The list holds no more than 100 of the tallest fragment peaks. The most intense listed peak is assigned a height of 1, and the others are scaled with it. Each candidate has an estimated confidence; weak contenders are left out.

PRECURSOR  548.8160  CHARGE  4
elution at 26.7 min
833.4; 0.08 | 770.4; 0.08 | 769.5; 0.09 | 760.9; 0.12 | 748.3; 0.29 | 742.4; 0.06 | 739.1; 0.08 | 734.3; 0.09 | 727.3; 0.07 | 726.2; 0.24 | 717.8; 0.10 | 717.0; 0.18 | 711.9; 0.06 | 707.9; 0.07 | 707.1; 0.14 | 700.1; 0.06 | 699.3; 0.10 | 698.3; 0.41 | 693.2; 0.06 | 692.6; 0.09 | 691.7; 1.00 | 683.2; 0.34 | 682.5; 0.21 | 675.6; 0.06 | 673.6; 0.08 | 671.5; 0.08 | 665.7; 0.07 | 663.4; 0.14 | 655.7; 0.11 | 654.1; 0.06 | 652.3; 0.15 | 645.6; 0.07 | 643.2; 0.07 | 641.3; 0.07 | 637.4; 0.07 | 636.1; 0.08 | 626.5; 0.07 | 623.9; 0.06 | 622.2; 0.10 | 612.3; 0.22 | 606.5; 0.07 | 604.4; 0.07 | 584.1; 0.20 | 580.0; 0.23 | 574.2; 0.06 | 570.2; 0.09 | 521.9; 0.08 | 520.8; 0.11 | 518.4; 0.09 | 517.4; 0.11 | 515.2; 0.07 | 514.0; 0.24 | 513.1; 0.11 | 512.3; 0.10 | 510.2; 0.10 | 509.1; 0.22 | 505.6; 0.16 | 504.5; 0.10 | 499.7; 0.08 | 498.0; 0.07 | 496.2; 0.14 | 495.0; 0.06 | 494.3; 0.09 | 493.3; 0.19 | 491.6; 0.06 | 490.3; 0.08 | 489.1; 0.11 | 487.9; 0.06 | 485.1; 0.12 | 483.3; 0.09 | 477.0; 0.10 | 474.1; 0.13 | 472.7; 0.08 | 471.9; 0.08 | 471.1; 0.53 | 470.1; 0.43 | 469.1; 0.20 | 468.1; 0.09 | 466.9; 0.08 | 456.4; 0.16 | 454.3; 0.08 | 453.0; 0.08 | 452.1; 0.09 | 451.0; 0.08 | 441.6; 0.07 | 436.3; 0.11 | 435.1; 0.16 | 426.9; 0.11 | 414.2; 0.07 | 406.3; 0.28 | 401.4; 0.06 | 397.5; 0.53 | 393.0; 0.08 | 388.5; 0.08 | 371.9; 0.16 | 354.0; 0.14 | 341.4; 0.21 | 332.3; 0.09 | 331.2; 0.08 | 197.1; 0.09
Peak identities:
mz,ion
691.7,y14^2
698.3,b6
406.3,b7^2
726.2,b14^2
514.0,b10^2
612.3,y12^2
584.1,y11^2
456.4,b4
699.3,b6+i
570.2,b5
769.5,b15^2
833.4,b16^2
331.2,y3
742.4,y7
Rank 1: VRAENKIGTGPPTESKPVIAK
Estimated confidence: high, 99%
Elemental formula: C96H166N28O30 | Theoretical neutral mass: 2191.2325 Da | Precursor error: +1.1 ppm | Share of listed intensity explained: 24% | Order not fixed by the main ion series: V1-E4, G8-T9, P11-E14, P17-V18, I19-K21

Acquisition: The sample is from Mus musculus. Sample details: material: heart ventricle lysate; treatment: IgG isotype control antibody. Digestion enzyme: trypsin. MS2 spectra: CID, acquired on LTQ Orbitrap Discovery. Fragment m/z values are accurate only to about 0.5.